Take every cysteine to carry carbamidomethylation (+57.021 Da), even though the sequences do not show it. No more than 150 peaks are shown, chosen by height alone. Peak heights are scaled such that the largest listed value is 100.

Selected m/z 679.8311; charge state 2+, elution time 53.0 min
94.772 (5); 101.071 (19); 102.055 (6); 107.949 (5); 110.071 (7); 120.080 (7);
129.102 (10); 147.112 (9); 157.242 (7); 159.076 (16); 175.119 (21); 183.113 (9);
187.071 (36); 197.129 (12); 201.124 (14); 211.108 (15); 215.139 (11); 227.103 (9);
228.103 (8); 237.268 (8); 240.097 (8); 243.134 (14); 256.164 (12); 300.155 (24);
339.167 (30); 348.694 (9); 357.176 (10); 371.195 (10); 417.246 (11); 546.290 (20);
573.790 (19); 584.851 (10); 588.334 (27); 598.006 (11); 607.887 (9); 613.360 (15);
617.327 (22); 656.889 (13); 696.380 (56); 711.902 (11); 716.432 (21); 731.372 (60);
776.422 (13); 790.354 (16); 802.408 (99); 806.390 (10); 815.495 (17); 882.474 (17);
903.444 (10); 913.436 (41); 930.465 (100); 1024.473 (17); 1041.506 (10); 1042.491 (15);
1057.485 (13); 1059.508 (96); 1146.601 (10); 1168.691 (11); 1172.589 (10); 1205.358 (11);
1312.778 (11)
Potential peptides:
- DALEQANAELER 99%
Modifications: none | Elemental formula: C55H91N17O23 | Monoisotopic mass: 1357.6474 Da | Precursor error: +0.2 ppm | Intensity explained: 54% | From protein: Uncharacterized protein (TGME49_265840, S8G7H9) | Position in protein: 470-481 | Species: Toxoplasma gondii | Order not fixed by the main ion series: D1-A2, L10-E11
Explained peaks: 175.119 is y1, 417.246 is y3, 546.290 is y4, 617.327 is y5, 731.372 is y6, 802.408 is y7, 930.465 is y8, 1059.508 is y9, 1172.589 is y10, 187.071 is b2, 300.155 is b3, 913.436 is y8-NH3, 1041.506 is y9-H2O, 1042.491 is y9-NH3, 159.076 is a2, 215.139 is int(LE-CO), 243.134 is int(LE), 371.195 is int(LEQ), 101.071 is Q immonium, 102.055 is E immonium

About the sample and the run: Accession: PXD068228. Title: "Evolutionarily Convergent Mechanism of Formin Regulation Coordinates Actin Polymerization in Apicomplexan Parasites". Species: Toxoplasma gondii ME49. Sample conditions: strain: ME49; extract: in-gel tryptic digest. Digestion enzyme: trypsin. Tandem mass spectra were obtained on Orbitrap Eclipse.